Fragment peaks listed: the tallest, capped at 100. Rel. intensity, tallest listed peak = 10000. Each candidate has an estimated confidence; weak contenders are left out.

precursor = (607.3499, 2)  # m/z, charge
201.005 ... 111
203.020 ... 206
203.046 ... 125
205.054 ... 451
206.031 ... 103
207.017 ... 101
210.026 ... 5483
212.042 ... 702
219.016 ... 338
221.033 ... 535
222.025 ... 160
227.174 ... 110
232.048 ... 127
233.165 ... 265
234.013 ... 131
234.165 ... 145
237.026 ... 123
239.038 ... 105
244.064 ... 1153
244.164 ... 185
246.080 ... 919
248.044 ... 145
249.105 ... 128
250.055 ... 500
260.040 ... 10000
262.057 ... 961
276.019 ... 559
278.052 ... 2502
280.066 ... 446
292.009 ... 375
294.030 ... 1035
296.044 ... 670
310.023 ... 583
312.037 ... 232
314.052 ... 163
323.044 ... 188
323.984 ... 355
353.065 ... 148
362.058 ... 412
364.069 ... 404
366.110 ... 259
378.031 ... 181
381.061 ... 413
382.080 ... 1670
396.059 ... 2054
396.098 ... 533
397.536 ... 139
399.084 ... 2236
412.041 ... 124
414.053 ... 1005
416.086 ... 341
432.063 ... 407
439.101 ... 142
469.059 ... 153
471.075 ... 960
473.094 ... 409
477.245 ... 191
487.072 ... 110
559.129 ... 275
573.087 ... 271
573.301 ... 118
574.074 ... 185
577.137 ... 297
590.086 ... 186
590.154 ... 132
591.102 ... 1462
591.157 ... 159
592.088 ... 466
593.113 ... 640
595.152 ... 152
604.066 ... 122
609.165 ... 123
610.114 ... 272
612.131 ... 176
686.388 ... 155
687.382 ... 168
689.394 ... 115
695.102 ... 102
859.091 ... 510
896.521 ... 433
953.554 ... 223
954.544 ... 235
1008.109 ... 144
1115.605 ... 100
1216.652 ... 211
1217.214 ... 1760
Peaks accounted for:
  896.52 y8
  233.17 a2
  953.55 y9
  686.39 y6
  573.30 y5
Suggested sequence: FLGPIIQNPSK
Conf.: probable, 90%
Mods: none | Formula: C57H92N14O15 | Calculated mass: 1212.6867 Da | Precursor mass error: -1.2 ppm | Share of listed intensity explained: 2% | Cleavages seen: 4 of 10 | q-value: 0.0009 | Species: Saccharomyces cerevisiae | Order not fixed by the main ion series: F1-L2, P4-I5, Q7-K11

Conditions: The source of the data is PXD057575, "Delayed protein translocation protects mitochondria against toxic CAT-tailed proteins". The specimen is from Saccharomyces cerevisiae. The study screens yeast for factors in mitochondrial ribosome-associated quality control and asks how Pth2, an outer mitochondrial membrane peptidyl-tRNA hydrolase, affects aggregation of CAT-tailed mitochondrial proteins. The sample was digested using trypsin. The instrument in this experiment was impact II. Charge deconvolution was applied to those fragments whose charge was readable.